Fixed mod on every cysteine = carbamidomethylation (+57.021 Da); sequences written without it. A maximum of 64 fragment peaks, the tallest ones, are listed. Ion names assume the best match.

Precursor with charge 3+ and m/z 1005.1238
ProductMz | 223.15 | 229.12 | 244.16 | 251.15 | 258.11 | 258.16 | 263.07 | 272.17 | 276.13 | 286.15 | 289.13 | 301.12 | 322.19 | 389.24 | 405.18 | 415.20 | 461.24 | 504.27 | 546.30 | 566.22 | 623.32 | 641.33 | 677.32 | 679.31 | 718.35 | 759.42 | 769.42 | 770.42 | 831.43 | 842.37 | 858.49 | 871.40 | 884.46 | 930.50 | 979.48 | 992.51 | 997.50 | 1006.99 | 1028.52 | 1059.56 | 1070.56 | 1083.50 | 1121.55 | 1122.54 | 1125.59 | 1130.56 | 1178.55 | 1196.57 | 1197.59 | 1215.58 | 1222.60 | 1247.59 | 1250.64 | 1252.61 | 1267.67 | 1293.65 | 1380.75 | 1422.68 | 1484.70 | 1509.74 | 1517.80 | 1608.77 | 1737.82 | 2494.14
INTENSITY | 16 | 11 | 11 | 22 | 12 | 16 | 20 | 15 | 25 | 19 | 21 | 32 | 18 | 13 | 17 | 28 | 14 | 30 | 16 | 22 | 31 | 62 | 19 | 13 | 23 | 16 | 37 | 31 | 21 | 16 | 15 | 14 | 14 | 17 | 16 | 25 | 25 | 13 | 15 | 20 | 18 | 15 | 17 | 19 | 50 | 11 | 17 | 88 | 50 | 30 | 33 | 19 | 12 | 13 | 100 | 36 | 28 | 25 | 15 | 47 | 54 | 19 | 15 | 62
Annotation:
301.12 b3
322.19 internal AIH
389.24 y3
504.27 y4
623.32 y5-H2O
641.33 y5
759.42 y14++
769.42 y6
884.46 y7
1028.52 y19-H2O++
1125.59 y10
1250.64 y12-NH3
1267.67 y12
1380.75 y13
1517.80 y14
Sequence: NADM(ox)SEEM(ox)QEDAIHIAAGAIDKHDLEK
Confidence: 90%
PTMs: oxidation on M4 and oxidation on M8; Molecular formula: C123H197N35O49S2; Calculated mass: 3012.3441 Da; Precursor mass error: +1.8 ppm; Share of listed intensity explained: 32%; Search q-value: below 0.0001; From protein: Dynein light chain (DLC, Q94758); Measured neutral mass: 3012.350 Da

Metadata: Sample source (organism): Schistosoma mansoni. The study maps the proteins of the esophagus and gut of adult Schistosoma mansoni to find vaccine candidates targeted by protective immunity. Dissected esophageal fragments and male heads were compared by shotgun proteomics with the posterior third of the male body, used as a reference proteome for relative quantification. Recorded for this sample: material: male head; time: adult, 45 days after mouse infection; sex: male. The digestion used trypsin.